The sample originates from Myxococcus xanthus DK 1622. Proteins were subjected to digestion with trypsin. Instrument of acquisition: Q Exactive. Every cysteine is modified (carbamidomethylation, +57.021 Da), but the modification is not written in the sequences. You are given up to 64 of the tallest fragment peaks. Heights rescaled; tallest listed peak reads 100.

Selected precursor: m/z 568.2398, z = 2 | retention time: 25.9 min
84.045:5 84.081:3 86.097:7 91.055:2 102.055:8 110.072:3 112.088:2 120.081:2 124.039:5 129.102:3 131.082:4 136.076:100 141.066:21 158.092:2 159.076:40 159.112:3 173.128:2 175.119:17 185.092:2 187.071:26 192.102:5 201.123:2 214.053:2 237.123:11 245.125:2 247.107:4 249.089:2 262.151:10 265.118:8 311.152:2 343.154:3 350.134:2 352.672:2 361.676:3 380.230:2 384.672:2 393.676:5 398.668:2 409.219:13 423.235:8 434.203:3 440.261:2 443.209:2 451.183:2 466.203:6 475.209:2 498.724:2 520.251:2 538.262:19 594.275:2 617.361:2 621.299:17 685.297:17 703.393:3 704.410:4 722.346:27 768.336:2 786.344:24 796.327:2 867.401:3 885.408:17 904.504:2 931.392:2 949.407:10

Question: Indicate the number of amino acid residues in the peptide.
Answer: Its length is 9 residues.

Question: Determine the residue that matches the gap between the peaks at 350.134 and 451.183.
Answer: The distance between the peaks is 101.049, which fits the residue mass of threonine (T), 101.048.

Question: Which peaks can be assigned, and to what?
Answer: 136.076 imm. Y; 159.076 a2; 722.346 y6-64; 187.071 b2; 786.344 y6; 538.262 y4; 885.408 y7-64; 621.299 y5-64; 175.119 y1; 685.297 y5; 409.219 y3; 237.123 internal-YT-28; 262.151 y2; 949.407 y7; 265.118 internal-YT; 102.055 imm. E; 466.203 y7-18^2; 393.676 y6^2; 84.045 imm. E-18; 247.107 internal-YT-18; 343.154 y5^2; 361.676 y6-64^2; 350.134 b3; 475.209 y7^2; 311.152 y5-64^2; 931.392 y7-18; 249.089 internal-TM(+15.99); 245.125 y2-17; 451.183 b4; 768.336 y6-18; 520.251 y4-18; 384.672 y6-18^2; 443.209 y7-64^2; 158.092 y1-17; 120.081 imm. F; 112.088 imm. R-17

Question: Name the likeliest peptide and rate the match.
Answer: GEYTM(+15.99)EFSR, probability 99%

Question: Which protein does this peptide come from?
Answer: Elongation factor G 1 (fusA1, Q1D9P5), residues 668 to 676.